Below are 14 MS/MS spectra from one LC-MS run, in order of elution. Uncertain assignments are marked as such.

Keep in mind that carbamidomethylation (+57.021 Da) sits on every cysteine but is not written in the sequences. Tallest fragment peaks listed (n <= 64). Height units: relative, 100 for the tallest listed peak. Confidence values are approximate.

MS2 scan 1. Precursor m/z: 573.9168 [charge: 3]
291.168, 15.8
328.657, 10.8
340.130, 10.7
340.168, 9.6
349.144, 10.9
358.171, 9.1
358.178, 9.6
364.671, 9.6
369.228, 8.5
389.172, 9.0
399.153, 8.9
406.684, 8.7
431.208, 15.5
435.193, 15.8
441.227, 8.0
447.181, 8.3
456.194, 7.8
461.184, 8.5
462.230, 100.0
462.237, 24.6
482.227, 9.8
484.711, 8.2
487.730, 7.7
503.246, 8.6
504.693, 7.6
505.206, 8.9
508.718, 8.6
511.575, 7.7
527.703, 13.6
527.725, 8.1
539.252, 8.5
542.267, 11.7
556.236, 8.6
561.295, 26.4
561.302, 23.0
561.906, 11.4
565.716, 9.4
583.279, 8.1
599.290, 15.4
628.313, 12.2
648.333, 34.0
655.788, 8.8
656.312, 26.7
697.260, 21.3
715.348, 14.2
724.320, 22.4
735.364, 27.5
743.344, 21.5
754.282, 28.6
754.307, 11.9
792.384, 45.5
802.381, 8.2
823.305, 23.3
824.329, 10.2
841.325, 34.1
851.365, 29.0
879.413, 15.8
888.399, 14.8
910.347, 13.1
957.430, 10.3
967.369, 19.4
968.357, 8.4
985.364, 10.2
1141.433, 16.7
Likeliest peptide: RTNS(ph)TGGSSGSSVGGGSGK
Confidence: 60%
Close rivals: RT(ph)NSTGGSSGSSVGGGSGK (prob. 20%); RTNST(ph)GGSSGSSVGGGSGK (prob. 15%)
The fragments leave the site open.
Protein's organism: Homo sapiens | Neutral mass: 1718.729 Da
Peak labels under the best match:
291.168 y3+
328.657 b7-H3PO4++
340.130 b6-H2O++
349.144 b6++
431.208 y11-H2O++
441.227 b4-H3PO4+
462.230 y6+
527.703 b11-H2O++
542.267 b5-H3PO4+
561.302 y7+
599.290 b6-H3PO4+
648.333 y8+
656.312 b7-H3PO4+
697.260 b6+
735.364 y9+
743.344 b8-H3PO4+
754.282 b7+
792.384 y10+
823.305 b8-H2O+
841.325 b8+
879.413 y11+
910.347 b9-H2O+
967.369 b10-H2O+
968.357 b10-NH3+
985.364 b10+
1141.433 b12-H2O+

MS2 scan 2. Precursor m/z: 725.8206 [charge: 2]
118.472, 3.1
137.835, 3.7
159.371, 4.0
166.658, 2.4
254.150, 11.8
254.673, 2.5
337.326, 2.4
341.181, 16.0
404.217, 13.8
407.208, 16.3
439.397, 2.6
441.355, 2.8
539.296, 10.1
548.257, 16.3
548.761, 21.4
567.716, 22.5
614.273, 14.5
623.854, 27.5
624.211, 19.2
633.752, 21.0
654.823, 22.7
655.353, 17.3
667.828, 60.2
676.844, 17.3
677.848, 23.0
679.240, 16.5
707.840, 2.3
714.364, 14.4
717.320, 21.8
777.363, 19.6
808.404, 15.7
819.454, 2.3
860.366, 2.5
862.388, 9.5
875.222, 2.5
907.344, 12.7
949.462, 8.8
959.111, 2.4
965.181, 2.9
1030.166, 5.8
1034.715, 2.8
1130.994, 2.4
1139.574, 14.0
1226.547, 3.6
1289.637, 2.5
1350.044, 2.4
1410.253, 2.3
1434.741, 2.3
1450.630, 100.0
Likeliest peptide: SHSLSQHTATSS(ph)K
Confidence: 50%
Close rivals: SHSLSQHTATS(ph)SK (prob. 25%); SHSLSQHTAT(ph)SSK (prob. 10%)
The fragments leave the site open.
Protein's organism: Homo sapiens | Neutral mass: 1449.627 Da
Peak labels under the best match:
404.217 y4-H3PO4+
407.208 b4-H2O+
676.844 p-H3PO4++
717.320 p-NH3++
777.363 b7+
949.462 b9+
1226.547 y11+
1450.630 p+

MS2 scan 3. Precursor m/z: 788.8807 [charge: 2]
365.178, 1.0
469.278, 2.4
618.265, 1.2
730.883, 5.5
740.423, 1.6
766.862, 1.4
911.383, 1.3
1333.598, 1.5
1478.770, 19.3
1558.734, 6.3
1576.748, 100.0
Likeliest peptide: RALPNNTSSS(ph)PQPK
Confidence: 45%
Close rivals: RALPNNTS(ph)SSPQPK (prob. 5%); RALPNNTSS(ph)SPQPK (prob. 5%)
The fragments leave the site open.
Neutral mass: 1575.747 Da
Peak labels under the best match:
469.278 y4+
618.265 y5-H2O+
911.383 y8+
1333.598 b12+
1576.748 p+

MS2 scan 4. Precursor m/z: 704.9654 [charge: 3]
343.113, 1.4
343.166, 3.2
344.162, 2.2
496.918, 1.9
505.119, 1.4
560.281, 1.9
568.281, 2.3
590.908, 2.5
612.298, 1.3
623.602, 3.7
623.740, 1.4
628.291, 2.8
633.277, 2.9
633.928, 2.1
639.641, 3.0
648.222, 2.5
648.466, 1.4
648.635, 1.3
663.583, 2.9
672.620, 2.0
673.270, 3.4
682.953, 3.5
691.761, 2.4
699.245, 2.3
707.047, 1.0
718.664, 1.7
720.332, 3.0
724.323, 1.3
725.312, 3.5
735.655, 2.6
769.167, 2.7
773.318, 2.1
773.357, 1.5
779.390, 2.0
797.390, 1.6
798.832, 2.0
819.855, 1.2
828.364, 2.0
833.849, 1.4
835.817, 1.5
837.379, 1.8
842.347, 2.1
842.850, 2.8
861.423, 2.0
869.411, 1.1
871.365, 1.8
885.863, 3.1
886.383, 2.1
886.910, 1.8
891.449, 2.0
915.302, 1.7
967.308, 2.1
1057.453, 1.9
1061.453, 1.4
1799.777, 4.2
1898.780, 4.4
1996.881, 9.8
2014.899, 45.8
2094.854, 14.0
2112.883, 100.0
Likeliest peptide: DVQSSLTHSSRDS(ph)YRS(ph)K
Confidence: 45%
Close rivals: DVQSSLTHSSRDS(ph)Y(ph)RSK (prob. 25%)
The fragments leave the site open.
Neutral mass: 2111.874 Da
Peak labels under the best match:
343.166 b3+
590.908 y14+++
612.298 b6-H2O+
633.277 y4+
691.761 y10++
773.357 b14-H3PO4++
798.832 y12++
842.347 y13++
842.850 y13++ 13C
885.863 y14++
915.302 y6+
1799.777 b15+
1898.780 y15+
2112.883 p+

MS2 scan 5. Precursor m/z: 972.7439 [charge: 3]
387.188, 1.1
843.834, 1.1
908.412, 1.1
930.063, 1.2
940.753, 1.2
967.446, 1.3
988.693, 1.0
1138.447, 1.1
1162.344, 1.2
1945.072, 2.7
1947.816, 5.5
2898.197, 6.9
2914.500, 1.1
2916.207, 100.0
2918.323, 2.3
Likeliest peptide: EKEEKESEDKPEIEDVGS(ph)DEEEEK
Confidence: 55%
Neutral mass: 2915.210 Da
Peak labels:
387.188 b3+
908.412 b15++
2916.207 p+

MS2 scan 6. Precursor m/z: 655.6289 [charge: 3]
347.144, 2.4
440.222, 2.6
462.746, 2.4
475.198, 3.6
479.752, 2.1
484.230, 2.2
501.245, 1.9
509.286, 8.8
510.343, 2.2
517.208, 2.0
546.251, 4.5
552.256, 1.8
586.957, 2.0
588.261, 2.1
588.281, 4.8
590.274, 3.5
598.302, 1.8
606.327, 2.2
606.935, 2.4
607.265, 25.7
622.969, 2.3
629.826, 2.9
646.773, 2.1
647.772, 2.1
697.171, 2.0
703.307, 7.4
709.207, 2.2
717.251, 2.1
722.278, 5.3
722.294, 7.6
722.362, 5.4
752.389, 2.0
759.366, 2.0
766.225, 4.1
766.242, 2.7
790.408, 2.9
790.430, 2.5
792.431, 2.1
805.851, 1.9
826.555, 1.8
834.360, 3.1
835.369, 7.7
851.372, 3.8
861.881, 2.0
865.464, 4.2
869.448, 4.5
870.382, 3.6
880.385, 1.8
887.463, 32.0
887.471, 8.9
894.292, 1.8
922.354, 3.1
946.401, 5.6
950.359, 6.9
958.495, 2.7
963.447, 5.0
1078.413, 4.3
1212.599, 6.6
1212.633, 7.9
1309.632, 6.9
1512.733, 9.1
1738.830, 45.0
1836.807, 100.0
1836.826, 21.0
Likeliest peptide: GAPES(ph)GEEGLAPDSEVGRK
Confidence: 90%
Modified residues: phosphorylation on S5 | Monoisotopic mass: 1963.8524 Da | Precursor error: +6.3 ppm | Share of listed intensity explained: 50% | Bond coverage: 8 of 18 | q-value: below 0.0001 | Protein's organism: Homo sapiens | Neutral mass: 1963.865 Da
Peak labels:
479.752 y9++
622.969 p-H3PO4+++
709.207 internal PES(ph)GEE
722.362 y14++
790.408 y7+
805.851 y15++
869.448 y8-H2O+
870.382 y16++
887.463 y8+
894.292 b9+
958.495 y9+
1078.413 b11+
1512.733 y15-H3PO4+
1738.830 y17-H3PO4+
1836.807 y17+

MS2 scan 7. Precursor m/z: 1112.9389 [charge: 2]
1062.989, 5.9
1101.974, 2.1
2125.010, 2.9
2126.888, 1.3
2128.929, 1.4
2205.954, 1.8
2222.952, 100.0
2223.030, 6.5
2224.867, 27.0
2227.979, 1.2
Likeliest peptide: QDDSPSGASYGQDYDLS(ph)PSR
Confidence: 35%
Close rivals: QDDSPSGASYGQDYDLSPS(ph)R (prob. 10%); QDDS(ph)PSGASYGQDYDLSPSR (prob. 5%)
The fragments leave the site open.
Neutral mass: 2223.863 Da
Peak labels under the best match:
2224.867 p+

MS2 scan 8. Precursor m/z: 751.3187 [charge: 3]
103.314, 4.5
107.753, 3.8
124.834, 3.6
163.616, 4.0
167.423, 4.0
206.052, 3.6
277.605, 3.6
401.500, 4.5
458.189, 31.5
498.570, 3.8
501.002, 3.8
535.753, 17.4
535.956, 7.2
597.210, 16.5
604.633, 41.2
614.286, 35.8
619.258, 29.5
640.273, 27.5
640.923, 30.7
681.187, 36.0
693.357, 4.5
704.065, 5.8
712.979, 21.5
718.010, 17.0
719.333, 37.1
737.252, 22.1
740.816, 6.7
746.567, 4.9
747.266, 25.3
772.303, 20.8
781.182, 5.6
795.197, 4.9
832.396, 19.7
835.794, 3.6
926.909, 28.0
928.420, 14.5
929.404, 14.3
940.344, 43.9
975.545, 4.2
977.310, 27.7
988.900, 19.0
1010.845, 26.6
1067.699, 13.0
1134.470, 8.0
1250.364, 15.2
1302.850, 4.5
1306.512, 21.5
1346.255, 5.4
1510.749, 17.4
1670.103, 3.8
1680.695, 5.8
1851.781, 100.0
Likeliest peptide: GDDLGAQDGVSS(ph)PAAS(ph)PGHVVR
Confidence: 80%
Close rivals: GDDLGAQDGVS(ph)SPAAS(ph)PGHVVR (prob. 5%)
The fragments leave the site open.
Protein's organism: Homo sapiens | Neutral mass: 2250.934 Da
Peak labels under the best match:
458.189 b5+
535.753 y10++
619.258 y11++
740.816 y14++
772.303 b8+
940.344 b19++
1306.512 y12-H2O+
1851.781 y18+

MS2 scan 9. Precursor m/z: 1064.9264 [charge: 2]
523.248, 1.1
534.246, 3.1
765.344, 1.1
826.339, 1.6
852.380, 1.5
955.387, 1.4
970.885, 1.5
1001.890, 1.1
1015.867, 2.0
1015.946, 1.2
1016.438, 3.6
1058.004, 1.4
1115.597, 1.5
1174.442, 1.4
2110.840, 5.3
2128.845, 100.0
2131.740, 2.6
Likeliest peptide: MGYFPTEEKS(ph)ETDENSGK
Confidence: 40%
Close rivals: MGYFPTEEKSET(ph)DENSGK (prob. 15%)
The fragments leave the site open.
Neutral mass: 2127.838 Da
Peak labels under the best match:
534.246 y5+
826.339 b7+
955.387 b8+
970.885 y16++
1174.442 y10+

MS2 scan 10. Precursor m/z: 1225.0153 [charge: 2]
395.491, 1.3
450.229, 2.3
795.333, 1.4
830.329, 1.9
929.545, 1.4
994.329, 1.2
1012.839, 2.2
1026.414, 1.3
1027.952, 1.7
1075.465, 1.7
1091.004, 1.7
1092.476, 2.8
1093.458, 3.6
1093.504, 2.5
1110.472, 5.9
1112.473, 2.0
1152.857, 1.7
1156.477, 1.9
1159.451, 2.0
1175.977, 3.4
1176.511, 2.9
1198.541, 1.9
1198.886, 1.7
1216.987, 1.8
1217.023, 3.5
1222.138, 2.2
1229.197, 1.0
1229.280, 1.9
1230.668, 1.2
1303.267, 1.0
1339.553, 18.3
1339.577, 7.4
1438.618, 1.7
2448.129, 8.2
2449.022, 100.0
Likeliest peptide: YLAEDSNMSVPSEPSS(ph)PQSSTR
Confidence: 45%
Close rivals: YLAEDSNMSVPSEPS(ph)SPQSSTR (prob. 10%)
The fragments leave the site open.
Neutral mass: 2448.016 Da
Peak labels under the best match:
450.229 y4+
1026.414 y9+
1092.476 b10-H2O+
1093.458 b10-NH3+
1110.472 b10+
1339.553 y12+
1438.618 y13+
2449.022 p+

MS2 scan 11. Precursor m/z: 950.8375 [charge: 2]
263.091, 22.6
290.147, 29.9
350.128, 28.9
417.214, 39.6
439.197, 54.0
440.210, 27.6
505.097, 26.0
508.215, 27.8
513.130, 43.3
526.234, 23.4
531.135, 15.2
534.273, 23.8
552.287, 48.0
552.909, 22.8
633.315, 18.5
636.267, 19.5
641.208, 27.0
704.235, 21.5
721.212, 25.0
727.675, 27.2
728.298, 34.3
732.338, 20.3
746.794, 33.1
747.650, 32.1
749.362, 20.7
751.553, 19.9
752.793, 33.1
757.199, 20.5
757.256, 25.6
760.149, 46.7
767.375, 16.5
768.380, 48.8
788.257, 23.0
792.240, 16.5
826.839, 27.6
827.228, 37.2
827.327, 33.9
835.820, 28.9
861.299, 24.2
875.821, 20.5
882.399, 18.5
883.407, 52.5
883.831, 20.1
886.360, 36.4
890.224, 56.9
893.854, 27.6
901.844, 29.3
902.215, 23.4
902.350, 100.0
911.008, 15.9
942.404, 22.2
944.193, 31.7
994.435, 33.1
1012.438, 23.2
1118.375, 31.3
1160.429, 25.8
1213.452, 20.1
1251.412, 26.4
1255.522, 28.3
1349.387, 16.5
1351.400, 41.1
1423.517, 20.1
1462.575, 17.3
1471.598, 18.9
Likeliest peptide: YFQISQDEDESES(ph)ED
Confidence: 65%
Close rivals: YFQISQDEDES(ph)ESED (prob. 35%)
The fragments leave the site open.
Protein's organism: Homo sapiens | Neutral mass: 1899.660 Da
Peak labels under the best match:
263.091 y2+
439.197 b3+
534.273 b4-H2O+
552.287 b4+
749.362 b6-H2O+
757.199 y6-H2O+
767.375 b6+
792.240 y7-H3PO4+
882.399 b7+
890.224 y7+
901.844 p-H3PO4++
1251.412 y11-H3PO4+
1255.522 b10+
1349.387 y11+
1471.598 b12+

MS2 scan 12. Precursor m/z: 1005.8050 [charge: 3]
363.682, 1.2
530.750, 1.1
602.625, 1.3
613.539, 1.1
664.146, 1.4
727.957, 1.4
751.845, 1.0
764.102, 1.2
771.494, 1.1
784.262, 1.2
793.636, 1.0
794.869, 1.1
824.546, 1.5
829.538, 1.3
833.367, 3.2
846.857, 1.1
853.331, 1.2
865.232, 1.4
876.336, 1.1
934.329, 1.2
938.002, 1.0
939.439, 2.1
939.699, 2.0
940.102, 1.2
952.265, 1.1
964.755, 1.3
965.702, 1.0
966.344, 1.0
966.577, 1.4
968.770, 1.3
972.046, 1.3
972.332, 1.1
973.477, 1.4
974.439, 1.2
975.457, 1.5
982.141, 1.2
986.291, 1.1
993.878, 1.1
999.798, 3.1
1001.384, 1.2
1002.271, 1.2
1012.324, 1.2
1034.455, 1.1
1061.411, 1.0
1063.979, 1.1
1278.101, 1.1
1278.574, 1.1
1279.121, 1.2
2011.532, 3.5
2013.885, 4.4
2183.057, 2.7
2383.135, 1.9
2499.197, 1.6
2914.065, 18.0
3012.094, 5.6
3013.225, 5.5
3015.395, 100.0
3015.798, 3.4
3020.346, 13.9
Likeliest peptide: AESSSGGGTVPSSAGILEQGPSPGDGS(ph)PPKPK
Confidence: 40%
Close rivals: AESSSGGGTVPSSAGILEQGPS(ph)PGDGSPPKPK (prob. 15%)
The fragments leave the site open.
Neutral mass: 3014.393 Da
Peak labels under the best match:
833.367 b10+
999.798 p-H2O+++
2183.057 y22+
2383.135 y24+
3015.395 p+

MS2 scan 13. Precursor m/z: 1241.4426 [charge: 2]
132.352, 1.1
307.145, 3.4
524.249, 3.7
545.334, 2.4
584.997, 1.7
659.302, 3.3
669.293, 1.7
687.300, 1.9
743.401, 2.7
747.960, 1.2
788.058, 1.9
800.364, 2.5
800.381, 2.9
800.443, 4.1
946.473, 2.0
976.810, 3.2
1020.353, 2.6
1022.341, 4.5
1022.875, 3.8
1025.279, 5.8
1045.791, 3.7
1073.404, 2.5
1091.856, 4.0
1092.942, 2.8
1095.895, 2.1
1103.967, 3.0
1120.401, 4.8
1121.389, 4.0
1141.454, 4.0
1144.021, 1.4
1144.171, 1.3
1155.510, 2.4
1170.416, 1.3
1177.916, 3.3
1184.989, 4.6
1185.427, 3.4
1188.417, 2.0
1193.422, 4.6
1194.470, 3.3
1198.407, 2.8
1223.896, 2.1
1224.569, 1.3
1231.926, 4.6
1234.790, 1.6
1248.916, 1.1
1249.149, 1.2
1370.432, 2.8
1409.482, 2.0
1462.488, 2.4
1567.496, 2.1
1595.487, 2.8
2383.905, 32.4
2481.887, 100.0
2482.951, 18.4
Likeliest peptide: QDPVTYIS(ph)ET(ph)DEEDDFMCK
Confidence: 55%
Neutral mass: 2480.871 Da
Peak labels:
307.145 y2+
687.300 b6-NH3+
800.381 b7-NH3+
1073.404 y8+
1170.416 y9-H2O+
1188.417 y9+
1409.482 b11+
1567.496 y12-H3PO4+
2481.887 p+

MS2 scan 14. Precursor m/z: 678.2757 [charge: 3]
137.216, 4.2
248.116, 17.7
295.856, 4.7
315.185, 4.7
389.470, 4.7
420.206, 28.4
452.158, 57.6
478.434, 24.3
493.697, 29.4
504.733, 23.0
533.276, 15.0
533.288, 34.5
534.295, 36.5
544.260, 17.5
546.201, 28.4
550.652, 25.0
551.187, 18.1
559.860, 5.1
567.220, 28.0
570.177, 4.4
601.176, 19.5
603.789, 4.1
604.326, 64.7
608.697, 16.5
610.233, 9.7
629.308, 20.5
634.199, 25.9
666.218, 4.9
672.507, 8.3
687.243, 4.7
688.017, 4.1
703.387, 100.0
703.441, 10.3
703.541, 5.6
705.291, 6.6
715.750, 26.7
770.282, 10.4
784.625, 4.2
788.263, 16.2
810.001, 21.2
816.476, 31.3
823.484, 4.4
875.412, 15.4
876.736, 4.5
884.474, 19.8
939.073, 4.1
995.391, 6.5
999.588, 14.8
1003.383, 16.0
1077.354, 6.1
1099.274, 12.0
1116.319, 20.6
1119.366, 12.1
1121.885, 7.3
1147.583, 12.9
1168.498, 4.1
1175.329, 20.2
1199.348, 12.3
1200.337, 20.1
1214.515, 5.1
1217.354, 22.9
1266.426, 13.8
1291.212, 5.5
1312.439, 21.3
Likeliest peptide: HS(ph)NSNS(ph)VDDTIVALNMR
Confidence: 40%
Close rivals: HS(ph)NS(ph)NSVDDTIVALNMR (prob. 30%); HSNS(ph)NS(ph)VDDTIVALNMR (prob. 30%)
The fragments leave the site open.
Protein's organism: Homo sapiens | Neutral mass: 2031.805 Da
Peak labels under the best match:
420.206 y3+
452.158 b8-H3PO4++
533.288 y4+
604.326 y5+
703.387 y6+
788.263 b7-H3PO4+
816.476 y7+
1099.274 b9-NH3+
1116.319 b9+
1119.366 b10-H3PO4+
1147.583 y10+
1199.348 b10-H2O+
1200.337 b10-NH3+
1217.354 b10+
1312.439 b11-H2O+

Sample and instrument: Derived from Homo sapiens. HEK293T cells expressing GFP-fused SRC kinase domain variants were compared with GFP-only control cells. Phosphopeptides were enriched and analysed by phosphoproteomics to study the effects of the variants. Experimental condition: strain: HEK293T; material: cell lysate; extract: TiO2 phosphopeptide enrichment; genotype: GFP only (control). Enzyme: trypsin.